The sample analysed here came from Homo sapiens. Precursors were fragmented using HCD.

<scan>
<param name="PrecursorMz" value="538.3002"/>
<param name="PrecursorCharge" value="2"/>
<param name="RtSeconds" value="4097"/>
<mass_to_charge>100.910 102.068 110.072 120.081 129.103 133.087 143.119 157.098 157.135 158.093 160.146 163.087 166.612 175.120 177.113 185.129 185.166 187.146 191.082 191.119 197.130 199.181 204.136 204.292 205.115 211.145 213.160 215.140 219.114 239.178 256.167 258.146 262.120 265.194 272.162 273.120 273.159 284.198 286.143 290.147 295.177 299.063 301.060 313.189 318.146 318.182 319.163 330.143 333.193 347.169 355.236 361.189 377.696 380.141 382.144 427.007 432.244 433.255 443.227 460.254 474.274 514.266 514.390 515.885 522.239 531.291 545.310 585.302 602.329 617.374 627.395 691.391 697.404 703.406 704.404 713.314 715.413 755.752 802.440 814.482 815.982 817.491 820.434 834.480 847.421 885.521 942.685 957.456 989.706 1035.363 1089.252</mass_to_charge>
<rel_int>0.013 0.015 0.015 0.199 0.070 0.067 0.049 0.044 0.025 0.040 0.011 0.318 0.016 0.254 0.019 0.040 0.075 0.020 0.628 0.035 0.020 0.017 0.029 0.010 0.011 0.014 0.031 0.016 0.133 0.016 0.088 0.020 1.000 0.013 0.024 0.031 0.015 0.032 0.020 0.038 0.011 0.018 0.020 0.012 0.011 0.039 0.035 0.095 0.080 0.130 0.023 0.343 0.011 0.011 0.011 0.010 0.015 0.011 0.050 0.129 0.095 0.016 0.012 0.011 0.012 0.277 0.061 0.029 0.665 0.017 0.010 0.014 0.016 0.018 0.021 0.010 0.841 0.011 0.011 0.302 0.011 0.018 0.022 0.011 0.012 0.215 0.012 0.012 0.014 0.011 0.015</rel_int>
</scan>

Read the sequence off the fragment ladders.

The precursor has m/z 538.3002 and charge 2+, which gives a neutral mass of 1074.586 Da.

From the C-terminus, the y series, with water plus one proton (19.018) as its origin:
y1 175.120: +156.102 = R
y2 290.147: +115.027 = D
y3 347.169: +57.022 = G
y4 460.254: +113.085 = L/I
y5 531.291: +71.037 = A
y6 602.329: +71.038 = A
y7 715.413: +113.084 = L/I
y8 814.482: +99.069 = V
y9 885.521: +71.039 = A
Gap from the last y ion to MH+: 190.07 = F with the terminal +43.01

b series, N-terminal end first, starting from the mass of a proton (1.007):
b1 191.082: +190.075 = F with the terminal +43.01
b2 262.120: +71.038 = A
b3 361.189: +99.069 = V
b4 474.274: +113.085 = L/I
b5 545.310: +71.036 = A

This spectrum was matched to (carb)-FAVIAAIGDR, which has a computed mass of 1074.582 Da. The steps do not tell L from I, so the letters chosen there are not shown by the ladders.

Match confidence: 99%
Peak assignments: immonium F (120.081), IA-CO internal (157.135), y1-NH3 (158.093), a1 (163.087), y1 (175.120), IA internal (185.129), VI-CO internal (185.166), b1 (191.082), VI internal (213.160), IAA internal (256.167), b2 (262.120), y2-NH3 (273.120), AVI internal (284.198), IGD internal (286.143), y2 (290.147), AAIG internal (313.189), y3-NH3 (330.143), a3 (333.193), y3 (347.169), AVIA internal (355.236), b3 (361.189), y4-NH3 (443.227), y4 (460.254), b4 (474.274), y5-NH3 (514.266), y5 (531.291), b5 (545.310), y6-NH3 (585.302), y6 (602.329), y7-H2O (697.404), y7 (715.413), y8 (814.482), y9 (885.521)